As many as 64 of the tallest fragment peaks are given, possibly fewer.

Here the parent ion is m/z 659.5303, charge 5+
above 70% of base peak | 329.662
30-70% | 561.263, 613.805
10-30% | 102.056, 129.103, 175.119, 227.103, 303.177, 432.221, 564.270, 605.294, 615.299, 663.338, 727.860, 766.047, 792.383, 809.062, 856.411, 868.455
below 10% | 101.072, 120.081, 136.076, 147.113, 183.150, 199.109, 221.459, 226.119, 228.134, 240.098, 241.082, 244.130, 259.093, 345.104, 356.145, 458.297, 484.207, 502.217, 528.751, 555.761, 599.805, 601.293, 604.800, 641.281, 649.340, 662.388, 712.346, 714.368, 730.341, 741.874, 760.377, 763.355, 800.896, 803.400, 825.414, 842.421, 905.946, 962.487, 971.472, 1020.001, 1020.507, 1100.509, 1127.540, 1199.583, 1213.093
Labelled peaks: y1 +R at 175.119, y2 +Q at 303.177, y3 +E at 432.221, y4 +E at 561.263, y5²⁺ +P at 329.662, y7 +PL at 868.455, y12²⁺ at 741.874, b4 at 345.104, b6 +KK at 601.293, b7 +E at 730.341, b10²⁺ +PTQ at 528.751, b11 +A at 1127.540, b11²⁺ at 564.270, b12²⁺ +V at 613.805, b13²⁺ +V at 663.338, b14²⁺ +E at 727.860, b15²⁺ +E at 792.383, b16²⁺ +Q at 856.411, b17²⁺ +V at 905.946, b18²⁺ +L at 962.487, b19²⁺ +D at 1020.001, b21³⁺ +KE at 766.047, b22²⁺ +E at 1213.093, b22³⁺ at 809.062, b11-NH3²⁺ at 555.761, b12-H2O²⁺ at 604.800, b12-NH3²⁺ at 605.294, internal PT at 199.109, internal EP at 227.103, internal QV at 228.134, internal EE-H2O at 241.082, internal DK at 244.130, internal EE at 259.093, internal EEP at 356.145, internal PEEQ at 484.207, internal DKEE at 502.217, Imm-Q at 101.072, Imm-E at 102.056, b19²⁺+i at 1020.507
Call: DGGDKKEPTQAVVEEQVLDKEEPLPEEQR at M+1
Match probability: 90%
Explained intensity: 74%
Backbone bonds with an ion: 20 of 28
Neutral mass: 3292.615 Da (M+1 peak)
Residues whose order the peaks leave open: D1-D4, P8-Q10, K20-E21, P23-L24

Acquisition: The specimen is from Homo sapiens. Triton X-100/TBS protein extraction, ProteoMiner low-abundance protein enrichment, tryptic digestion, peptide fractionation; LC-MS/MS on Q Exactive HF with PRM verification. Sample conditions: material: kidney tissue; method: LC-MS/MS, Q Exactive HF. The digest was prepared with trypsin. Fragmentation used: HCD.